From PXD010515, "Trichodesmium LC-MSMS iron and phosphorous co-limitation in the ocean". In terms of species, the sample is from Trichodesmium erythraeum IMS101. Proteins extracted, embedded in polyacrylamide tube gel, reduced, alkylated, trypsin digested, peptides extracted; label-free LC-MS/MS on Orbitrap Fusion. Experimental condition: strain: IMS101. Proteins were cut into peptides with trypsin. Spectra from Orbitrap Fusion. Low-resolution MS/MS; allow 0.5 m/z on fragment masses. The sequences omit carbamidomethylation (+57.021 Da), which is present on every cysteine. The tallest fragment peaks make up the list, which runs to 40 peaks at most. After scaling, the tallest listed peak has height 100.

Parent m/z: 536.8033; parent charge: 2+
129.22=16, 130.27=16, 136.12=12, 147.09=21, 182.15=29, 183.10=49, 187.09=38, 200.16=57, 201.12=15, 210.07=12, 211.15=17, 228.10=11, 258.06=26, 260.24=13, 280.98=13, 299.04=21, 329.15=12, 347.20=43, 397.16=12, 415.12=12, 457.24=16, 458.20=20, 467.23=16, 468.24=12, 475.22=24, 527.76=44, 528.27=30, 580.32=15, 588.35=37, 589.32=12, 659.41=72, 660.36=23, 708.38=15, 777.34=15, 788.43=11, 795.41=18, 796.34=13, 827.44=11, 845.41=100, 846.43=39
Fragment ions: 147.09 y1, 260.24 y2, 347.20 y3, 475.22 y4, 588.35 y5, 659.41 y6, 788.43 y7, 845.41 y8, 228.10 b2, 329.15 y3-H2O, 458.20 y4-NH3, 827.44 y8-H2O, 210.07 b2-H2O, 211.15 b2-NH3, 397.16 b4-NH3, 467.23 b5-H2O, 580.32 b6-H2O, 708.38 b7-H2O, 795.41 b8-H2O, 200.16 a2, 457.24 y4-H2O or a5, 527.76 p-H2O++, 589.32 y5 isotope, 660.36 y6 isotope, 846.43 y8 isotope
Match: QVGEALQSLK
Match confidence: almost certain
Precursor error: -0.4 ppm; Explained intensity: 68%; Backbone bonds with an ion: 8 of 9; Protein: Phosphoglycerate mutase (Tery_2181, Q113B2); Species: Trichodesmium erythraeum; Neutral mass: 1071.592 Da; Order not fixed by the main ion series: Q1-V2